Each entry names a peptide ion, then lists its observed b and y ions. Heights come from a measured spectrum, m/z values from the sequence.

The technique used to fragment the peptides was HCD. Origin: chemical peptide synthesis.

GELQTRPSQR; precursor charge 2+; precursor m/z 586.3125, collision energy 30
175.1190 243 y1
187.0713 91 b2
300.1554 33 b3
303.1775 22 y2
322.1854 23 y5^2
372.7092 23 y6^2
436.7385 19 y7^2
487.2623 309 y4
493.2805 999 y8^2
685.3628 204 b6
997.5061 200 b9

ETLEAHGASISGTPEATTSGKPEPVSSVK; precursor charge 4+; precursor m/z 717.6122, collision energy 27
147.1128 14 y1
231.0975 28 b2
246.1812 8 y2
333.2133 9 y3
344.1816 7 b3
420.2453 17 y4
421.7346 52 y8^2
448.7090 16 b9^2
514.2928 8 y10^2
538.6176 579 y16^3
548.7671 21 b11^2
557.8088 13 y11^2
572.3001 35 y17^3
577.2778 13 b12^2
608.3326 28 y12^2
616.3665 41 y6
627.8017 29 b13^2
658.8564 70 y13^2
681.3203 20 b6
694.3750 125 y14^2
708.3466 16 b22^3
738.3417 11 b7
758.8963 75 y15^2
775.3958 12 y24^3
799.0748 26 y25^3
807.4227 999 y16^2
809.3788 30 b8
842.0891 23 y26^3
842.4618 172 y8
857.9465 52 y17^2
879.7838 105 y27^3
886.4573 184 y18^2
896.4108 78 b9
913.4663 14 y28^3
929.9733 276 y19^2
970.5568 9 y9
986.5153 19 y20^2
1009.4949 32 b10
1027.5782 14 y10
1030.0314 11 y21^2
1094.0605 9 y23^2
1096.5270 18 b11
1114.6102 18 y11
1153.5483 21 b12
1215.6580 15 y12
1254.5961 50 b13
1316.7056 13 y13
1387.7427 11 y14

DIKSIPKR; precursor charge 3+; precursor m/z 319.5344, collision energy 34
175.1190 747 y1
200.6370 294 y3^2
229.1183 26 b2
300.6950 26 y5^2
303.2139 323 y2
357.2133 59 b3
364.7425 212 y6^2
391.7422 11 b7^2
400.2667 999 y3
421.2845 23 y7^2
444.2453 144 b4
513.3508 92 y4
557.3293 9 b5
600.3828 463 y5
728.4777 15 y6

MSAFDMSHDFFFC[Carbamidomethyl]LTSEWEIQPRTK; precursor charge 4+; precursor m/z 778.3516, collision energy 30
147.1128 111 y1
219.0798 310 b2
290.1169 90 b3
437.1853 79 b4
501.3144 999 y4
529.2931 199 y8^2
629.3729 664 y5
637.3304 92 y10^2
687.8542 216 y11^2
742.4570 648 y6
744.3963 93 y12^2
824.4116 273 y13^2
871.4996 616 y7
897.9458 87 y14^2
941.0965 93 y22^3
964.7755 233 y23^3
971.4800 79 y15^2
993.7862 512 y24^3
1045.0142 191 y16^2
1057.5789 761 y8
1102.5277 106 y17^2
1171.0571 103 y18^2
1186.6215 99 y9
1273.6536 377 y10
1374.7012 204 y11

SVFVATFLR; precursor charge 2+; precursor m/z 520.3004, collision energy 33
175.1190 84 y1
187.1077 321 b2
288.2030 24 y2
334.1761 194 b3
427.2502 3 y7^2
433.2445 29 b4
435.2714 64 y3
536.3191 224 y4
607.3562 999 y5
706.4246 463 y6
853.4930 753 y7
952.5615 3 y8